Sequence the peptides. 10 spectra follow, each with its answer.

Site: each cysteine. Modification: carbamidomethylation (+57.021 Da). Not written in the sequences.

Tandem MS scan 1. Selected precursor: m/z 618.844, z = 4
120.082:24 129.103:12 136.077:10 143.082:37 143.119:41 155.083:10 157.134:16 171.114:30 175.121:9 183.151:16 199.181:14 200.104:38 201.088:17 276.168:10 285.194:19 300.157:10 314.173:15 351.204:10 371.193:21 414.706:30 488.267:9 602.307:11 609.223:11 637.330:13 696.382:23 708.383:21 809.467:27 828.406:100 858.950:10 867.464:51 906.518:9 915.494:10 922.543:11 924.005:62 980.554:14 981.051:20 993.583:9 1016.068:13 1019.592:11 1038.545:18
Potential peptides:
* AAGLEAIISIRPGNAPLPENHGFK | 90%
Share of listed intensity explained: 73%
Cleavages seen: 11 of 23
Assignments:
ion	m/z
y3+	351.204
y4+	488.267
y5+	602.307
y7+	828.406
y7++	414.706
y9+	1038.545
y16++	867.464
y17++	924.005
y18++	980.554
y19++	1016.068
b2+	143.082
b3+	200.104
y1-H2O+	129.103
y16-NH3++	858.950
y17-NH3++	915.494
int(GL-CO)	143.119
int(PG)	155.083
int(GL)	171.114
int(EA)	201.088
int(GLE)	300.157
int(LEA)	314.173
int(AGLE)	371.193
immonium F	120.082
y18++ 13C	981.051

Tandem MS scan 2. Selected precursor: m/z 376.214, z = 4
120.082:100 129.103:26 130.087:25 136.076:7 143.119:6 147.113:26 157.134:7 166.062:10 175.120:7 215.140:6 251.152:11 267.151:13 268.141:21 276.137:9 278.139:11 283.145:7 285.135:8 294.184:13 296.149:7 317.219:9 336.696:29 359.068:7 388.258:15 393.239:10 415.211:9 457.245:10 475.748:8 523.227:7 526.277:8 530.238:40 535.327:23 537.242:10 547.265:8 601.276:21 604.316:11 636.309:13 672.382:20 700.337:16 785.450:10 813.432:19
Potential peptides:
* QRFDAVIHFAGLK | 99%
Share of listed intensity explained: 73%
Cleavages seen: 7 of 12
Assignments:
ion	m/z
y1+	147.113
y3+	317.219
y4+	388.258
y5+	535.327
y6+	672.382
y6++	336.696
y7++	393.239
b4+	547.265
y1-H2O+	129.103
y1-NH3+	130.087
b2-NH3+	268.141
b3-NH3+	415.211
b4-NH3+	530.238
b5-NH3+	601.276
b6-NH3+	700.337
b7-NH3+	813.432
b8-NH3++	475.748
int(IH)	251.152
int(FAG)	276.137
int(HF)	285.135
immonium F	120.082

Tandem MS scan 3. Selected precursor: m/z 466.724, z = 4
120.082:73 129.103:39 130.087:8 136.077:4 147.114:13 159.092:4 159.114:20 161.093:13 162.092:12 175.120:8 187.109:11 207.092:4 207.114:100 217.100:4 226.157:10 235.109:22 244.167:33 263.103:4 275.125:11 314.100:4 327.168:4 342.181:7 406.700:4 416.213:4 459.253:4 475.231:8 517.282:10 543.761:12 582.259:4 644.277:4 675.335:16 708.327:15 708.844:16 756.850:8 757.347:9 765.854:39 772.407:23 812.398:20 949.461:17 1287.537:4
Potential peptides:
* VSFDSELHHHSETNPK | 99%
Share of listed intensity explained: 77%
Cleavages seen: 8 of 15
Assignments:
ion	m/z
y1+	147.114
y2+	244.167
y6+	675.335
y7+	812.398
y7++	406.700
y8+	949.461
y8++	475.231
y9++	543.761
y13++	765.854
b2+	187.109
y1-H2O+	129.103
y1-NH3+	130.087
y2-H2O+	226.157
y13-H2O++	756.850
y13-NH3++	757.347
a2+	159.114
int(SF-CO)	207.114
int(SF-H2O)	217.100
int(SF)	235.109
int(FD)	263.103
int(HH)	275.125
immonium F	120.082

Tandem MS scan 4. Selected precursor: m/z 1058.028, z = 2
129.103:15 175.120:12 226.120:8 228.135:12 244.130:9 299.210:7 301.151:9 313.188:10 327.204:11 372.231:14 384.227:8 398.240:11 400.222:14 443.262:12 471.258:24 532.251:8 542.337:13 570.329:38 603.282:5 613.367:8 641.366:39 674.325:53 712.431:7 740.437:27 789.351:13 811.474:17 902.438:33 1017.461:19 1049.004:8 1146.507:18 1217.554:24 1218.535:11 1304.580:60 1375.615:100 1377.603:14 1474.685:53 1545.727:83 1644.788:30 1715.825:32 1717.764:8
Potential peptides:
* DKGVAVAVASAEDIDAANNER | 99%
Share of listed intensity explained: 86%
Cleavages seen: 17 of 20
Assignments:
ion	m/z
y1+	175.120
y4+	532.251
y5+	603.282
y6+	674.325
y7+	789.351
y8+	902.438
y9+	1017.461
y10+	1146.507
y11+	1217.554
y12+	1304.580
y13+	1375.615
y14+	1474.685
y15+	1545.727
y16+	1644.788
y17+	1715.825
b2+	244.130
b3+	301.151
b4+	400.222
b5+	471.258
b6+	570.329
b7+	641.366
b8+	740.437
b9+	811.474
b2-H2O+	226.120
a5+	443.262
a7+	613.367
int(GVA)	228.135
int(GVAV)	327.204

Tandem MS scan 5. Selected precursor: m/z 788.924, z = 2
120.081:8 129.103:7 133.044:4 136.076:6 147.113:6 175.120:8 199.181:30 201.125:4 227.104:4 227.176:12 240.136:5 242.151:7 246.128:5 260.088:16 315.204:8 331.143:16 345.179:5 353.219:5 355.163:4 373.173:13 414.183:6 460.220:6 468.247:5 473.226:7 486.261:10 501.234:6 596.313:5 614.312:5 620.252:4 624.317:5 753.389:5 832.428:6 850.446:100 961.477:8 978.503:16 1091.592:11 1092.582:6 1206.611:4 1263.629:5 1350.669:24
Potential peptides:
* LISGDLQPSSGTVFR | 99%
Share of listed intensity explained: 72%
Cleavages seen: 8 of 14
Assignments:
ion	m/z
y1+	175.120
y7+	753.389
y8+	850.446
y9+	978.503
y10+	1091.592
y11+	1206.611
y12+	1263.629
y13+	1350.669
b2+	227.176
b5+	486.261
y8-H2O+	832.428
y9-NH3+	961.477
b4-H2O+	353.219
b5-H2O+	468.247
a2+	199.181
int(IS)	201.125
int(LQ)	242.151
int(SGD)	260.088
int(SGTV)	345.179
int(ISGD)	373.173
immonium F	120.081

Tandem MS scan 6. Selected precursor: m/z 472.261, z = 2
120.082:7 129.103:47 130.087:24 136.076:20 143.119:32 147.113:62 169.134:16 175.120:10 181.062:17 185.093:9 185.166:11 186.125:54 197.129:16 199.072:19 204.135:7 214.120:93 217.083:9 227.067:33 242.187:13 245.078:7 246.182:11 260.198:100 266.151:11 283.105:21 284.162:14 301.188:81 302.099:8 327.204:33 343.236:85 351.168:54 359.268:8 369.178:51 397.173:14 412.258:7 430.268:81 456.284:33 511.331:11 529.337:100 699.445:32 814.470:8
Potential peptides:
* EDGIVSPVK | 99%
Share of listed intensity explained: 44%
Cleavages seen: 8 of 8
Assignments:
ion	m/z
y1+	147.113
y2+	246.182
y3+	343.236
y4+	430.268
y5+	529.337
y7+	699.445
y8+	814.470
b2+	245.078
b3+	302.099
y1-H2O+	129.103
y1-NH3+	130.087
y4-H2O+	412.258
y5-H2O+	511.331
b2-H2O+	227.067
b4-H2O+	397.173
a2+	217.083
int(VSP-H2O)	266.151
int(VSP)	284.162

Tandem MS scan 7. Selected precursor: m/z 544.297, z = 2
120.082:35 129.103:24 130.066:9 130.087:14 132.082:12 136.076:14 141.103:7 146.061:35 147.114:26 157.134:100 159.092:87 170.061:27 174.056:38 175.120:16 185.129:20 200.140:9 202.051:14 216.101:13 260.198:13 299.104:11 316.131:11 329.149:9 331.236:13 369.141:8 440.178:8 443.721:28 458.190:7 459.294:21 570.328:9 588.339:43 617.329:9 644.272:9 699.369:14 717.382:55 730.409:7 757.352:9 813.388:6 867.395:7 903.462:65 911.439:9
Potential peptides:
* AIWEEGAAIK | 99%
Share of listed intensity explained: 65%
Cleavages seen: 7 of 9
Assignments:
ion	m/z
y1+	147.114
y2+	260.198
y3+	331.236
y5+	459.294
y6+	588.339
y7+	717.382
y8+	903.462
b2+	185.129
b7+	757.352
y1-H2O+	129.103
y1-NH3+	130.087
y6-H2O+	570.328
y7-H2O+	699.369
y8-NH3++	443.721
a2+	157.134
int(WE)	316.131
int(EGAA)	329.149
immonium W	159.092

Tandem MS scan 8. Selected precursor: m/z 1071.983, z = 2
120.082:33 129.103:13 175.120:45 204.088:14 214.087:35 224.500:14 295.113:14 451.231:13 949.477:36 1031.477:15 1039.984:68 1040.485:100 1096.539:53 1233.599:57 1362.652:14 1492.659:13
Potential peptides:
* FM(+15.99)LDEEEHFQEQLFER | 90%
Share of listed intensity explained: 81%
Cleavages seen: 7 of 15
Assignments:
ion	m/z
y1+	175.120
y3+	451.231
y7+	949.477
y8+	1096.539
y9+	1233.599
y10+	1362.652
b2+	295.113
precursor-CH4SO++	1039.984
immonium F	120.082
precursor-CH4SO++ 13C	1040.485

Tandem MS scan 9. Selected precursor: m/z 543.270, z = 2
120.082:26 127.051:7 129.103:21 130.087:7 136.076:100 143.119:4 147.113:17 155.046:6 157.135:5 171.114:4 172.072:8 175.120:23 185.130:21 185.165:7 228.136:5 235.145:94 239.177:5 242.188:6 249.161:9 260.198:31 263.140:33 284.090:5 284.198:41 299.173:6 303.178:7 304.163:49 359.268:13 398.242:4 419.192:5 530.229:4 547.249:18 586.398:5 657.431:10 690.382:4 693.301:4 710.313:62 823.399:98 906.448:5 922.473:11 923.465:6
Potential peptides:
* YVIYQDER | 99%
Share of listed intensity explained: 63%
Cleavages seen: 7 of 7
Assignments:
ion	m/z
y1+	175.120
y2+	304.163
y3+	419.192
y4+	547.249
y5+	710.313
y6+	823.399
y7+	922.473
b2+	263.140
y4-NH3+	530.229
a2+	235.145
immonium Y	136.076

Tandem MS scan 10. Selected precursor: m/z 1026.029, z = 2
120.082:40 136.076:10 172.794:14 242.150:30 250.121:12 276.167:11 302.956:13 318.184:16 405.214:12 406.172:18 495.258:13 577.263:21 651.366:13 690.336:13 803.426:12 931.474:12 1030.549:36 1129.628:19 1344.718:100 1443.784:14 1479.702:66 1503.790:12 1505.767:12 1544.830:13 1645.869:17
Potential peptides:
* NYQTTVSQVVQLLGDETR | 99%
Share of listed intensity explained: 64%
Cleavages seen: 12 of 17
Assignments:
ion	m/z
y2+	276.167
y3+	405.214
y5+	577.263
y6+	690.336
y7+	803.426
y8+	931.474
y9+	1030.549
y10+	1129.628
y12+	1344.718
y13+	1443.784
y14+	1544.830
y15+	1645.869
b3+	406.172
a2+	250.121
int(QL)	242.150
immonium Y	136.076

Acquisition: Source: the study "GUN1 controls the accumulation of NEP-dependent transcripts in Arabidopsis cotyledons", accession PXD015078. The sample was taken from Arabidopsis thaliana. The digesting enzyme was trypsin. Run on Q Exactive.